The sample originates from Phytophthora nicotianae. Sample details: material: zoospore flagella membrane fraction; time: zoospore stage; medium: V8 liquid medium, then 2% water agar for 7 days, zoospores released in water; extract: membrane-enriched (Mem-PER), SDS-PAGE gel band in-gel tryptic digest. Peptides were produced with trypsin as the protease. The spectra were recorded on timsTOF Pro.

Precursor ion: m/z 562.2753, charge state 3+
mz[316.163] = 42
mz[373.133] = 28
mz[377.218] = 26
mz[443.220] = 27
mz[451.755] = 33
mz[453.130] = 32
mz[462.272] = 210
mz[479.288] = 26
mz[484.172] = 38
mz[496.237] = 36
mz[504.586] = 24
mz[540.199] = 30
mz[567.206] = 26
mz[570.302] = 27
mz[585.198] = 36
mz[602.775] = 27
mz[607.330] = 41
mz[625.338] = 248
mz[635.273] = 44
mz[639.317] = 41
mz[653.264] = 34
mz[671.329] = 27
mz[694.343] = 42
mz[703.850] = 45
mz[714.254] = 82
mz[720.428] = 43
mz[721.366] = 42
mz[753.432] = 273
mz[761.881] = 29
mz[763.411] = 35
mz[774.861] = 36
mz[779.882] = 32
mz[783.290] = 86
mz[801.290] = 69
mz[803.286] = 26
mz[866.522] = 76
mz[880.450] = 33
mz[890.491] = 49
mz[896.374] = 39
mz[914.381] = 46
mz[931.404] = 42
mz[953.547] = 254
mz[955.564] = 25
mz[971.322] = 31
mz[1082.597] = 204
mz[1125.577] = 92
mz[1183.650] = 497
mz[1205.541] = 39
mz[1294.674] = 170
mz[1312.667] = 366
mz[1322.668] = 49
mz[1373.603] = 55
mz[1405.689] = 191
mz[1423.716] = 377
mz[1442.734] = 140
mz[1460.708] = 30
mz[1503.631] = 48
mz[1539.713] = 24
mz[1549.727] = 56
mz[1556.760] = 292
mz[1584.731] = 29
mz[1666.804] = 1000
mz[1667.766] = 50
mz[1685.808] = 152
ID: QDQ(deam)ETESIKYPAFK (leaning); alternatively Q(deam)DQETESIKYPAFK (doubtful)
Species: Phytophthora nicotianae
What each peak is, taking the likeliest candidate: b3 (373.13), y6^2 (377.22), y4 (462.27), b4-H2O (484.17), y5 (625.34), b6-H2O (714.25), y12^2 (721.37), y6 (753.43), b7-H2O (801.29), y7 (866.52), b8-H2O (914.38), y8 (953.55), y9 (1082.60), y10 (1183.65), b10-H2O (1205.54), y11-H2O (1294.67), y11 (1312.67), b12-H2O (1373.60), y12-H2O (1423.72), y13-NH3 (1539.71), y13 (1556.76)